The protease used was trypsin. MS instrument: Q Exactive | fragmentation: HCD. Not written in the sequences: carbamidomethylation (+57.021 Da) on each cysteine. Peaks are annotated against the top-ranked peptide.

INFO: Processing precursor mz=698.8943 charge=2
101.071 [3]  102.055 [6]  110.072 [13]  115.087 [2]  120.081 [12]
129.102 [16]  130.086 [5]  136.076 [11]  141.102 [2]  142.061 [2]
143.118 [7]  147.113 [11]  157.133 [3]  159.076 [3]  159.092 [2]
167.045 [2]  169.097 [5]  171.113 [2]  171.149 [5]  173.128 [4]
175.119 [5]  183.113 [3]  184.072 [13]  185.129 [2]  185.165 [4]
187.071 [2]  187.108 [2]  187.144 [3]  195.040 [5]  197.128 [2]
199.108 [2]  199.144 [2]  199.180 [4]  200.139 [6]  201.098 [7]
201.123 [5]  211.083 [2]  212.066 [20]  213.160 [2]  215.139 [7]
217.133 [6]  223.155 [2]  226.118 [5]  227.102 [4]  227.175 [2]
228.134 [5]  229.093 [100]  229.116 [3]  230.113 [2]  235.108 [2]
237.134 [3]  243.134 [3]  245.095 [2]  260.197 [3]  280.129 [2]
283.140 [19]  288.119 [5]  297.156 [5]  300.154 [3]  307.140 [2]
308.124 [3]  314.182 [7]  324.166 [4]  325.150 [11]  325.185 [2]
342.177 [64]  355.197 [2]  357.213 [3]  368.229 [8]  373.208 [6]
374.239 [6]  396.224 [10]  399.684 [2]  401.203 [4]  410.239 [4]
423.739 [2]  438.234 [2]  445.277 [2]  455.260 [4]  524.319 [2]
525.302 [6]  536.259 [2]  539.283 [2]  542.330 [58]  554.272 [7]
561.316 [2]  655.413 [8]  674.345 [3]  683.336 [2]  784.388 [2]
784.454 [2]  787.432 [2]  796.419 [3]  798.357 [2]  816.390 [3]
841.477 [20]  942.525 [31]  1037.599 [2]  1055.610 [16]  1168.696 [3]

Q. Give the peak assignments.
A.
y1	147.11
y2	260.20
y3	374.24
y4	445.28
y5	542.33
y6	655.41
y7	784.45
y8	841.48
y9	942.53
y10	1055.61
y11	1168.70
b2	229.09
b3	342.18
b4	455.26
y1-H2O	129.10
y1-NH3	130.09
y3-NH3	357.21
y5-NH3	525.30
y10-H2O	1037.60
b2-H2O	211.08
b2-NH3	212.07
b3-H2O	324.17
b3-NH3	325.15
b4-NH3	438.23
b5-NH3	539.28
a2	201.10
a3	314.18
internal-PA-CO	141.10
internal-TG	159.08
internal-PA	169.10
internal-GE	187.07
internal-LT-CO	187.14
internal-LT-H2O	197.13
internal-LL-CO	199.18
internal-NL-CO	200.14
internal-LT	215.14
internal-LL	227.18
internal-NL	228.13
internal-EI	243.13
internal-PAN	283.14
internal-TGE	288.12
internal-GEI	300.15
internal-IPAN	396.22
internal-LTGE	401.20
immonium E	102.06

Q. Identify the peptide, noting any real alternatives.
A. NNLLTGEIPANIK 0.99

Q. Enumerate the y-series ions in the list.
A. y1, y2, y3, y4, y5, y6, y7, y8, y9, y10 and y11.

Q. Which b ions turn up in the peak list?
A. b2, b3 and b4.

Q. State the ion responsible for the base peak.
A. The peak at m/z 229.093 comes from b2, that is, the first 2 residues (NN), charge 1+.

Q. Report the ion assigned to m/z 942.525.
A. m/z 942.525, ion y9, the last 9 residues (TGEIPANIK), charge 1+.